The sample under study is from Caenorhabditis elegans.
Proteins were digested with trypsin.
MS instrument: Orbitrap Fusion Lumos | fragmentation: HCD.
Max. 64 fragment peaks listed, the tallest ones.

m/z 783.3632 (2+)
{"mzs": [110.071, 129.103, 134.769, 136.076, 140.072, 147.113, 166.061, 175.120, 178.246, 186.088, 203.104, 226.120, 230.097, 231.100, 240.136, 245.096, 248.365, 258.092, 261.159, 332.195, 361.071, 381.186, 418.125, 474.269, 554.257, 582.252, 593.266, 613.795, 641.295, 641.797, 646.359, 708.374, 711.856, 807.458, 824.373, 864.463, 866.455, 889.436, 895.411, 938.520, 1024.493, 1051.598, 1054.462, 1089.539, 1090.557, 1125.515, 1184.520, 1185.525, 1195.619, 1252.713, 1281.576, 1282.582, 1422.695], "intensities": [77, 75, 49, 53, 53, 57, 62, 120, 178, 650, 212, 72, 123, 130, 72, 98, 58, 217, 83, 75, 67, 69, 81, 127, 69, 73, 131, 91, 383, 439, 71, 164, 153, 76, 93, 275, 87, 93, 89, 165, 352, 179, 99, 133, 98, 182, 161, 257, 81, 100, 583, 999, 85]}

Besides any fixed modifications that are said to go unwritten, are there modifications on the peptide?
Yes, carbamidomethylation on C5 and carbamidomethylation on C6.

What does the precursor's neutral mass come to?
It comes to 1564.712 Da, via (m/z − 1.00728) × 2.

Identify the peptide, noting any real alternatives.
ANVPC[Carbamidomethyl]C[Carbamidomethyl]GVSFGIER, very high, 99%

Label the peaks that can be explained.
y1 = 175.120; b2 = 186.088; int(PC[Carbamidomethyl]C[Carbamidomethyl]) = 418.125; y4 = 474.269; y11++ = 641.295; y11++ 13C = 641.797; y6 = 708.374; y8 = 864.463; y9 = 1024.493; y10 = 1184.520; y11 = 1281.576

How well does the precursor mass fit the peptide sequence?
Theoretical m/z 783.3636; mass error -0.5 ppm.

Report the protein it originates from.
Histidine--tRNA ligase (hars-1, P34183), residues 394 to 407.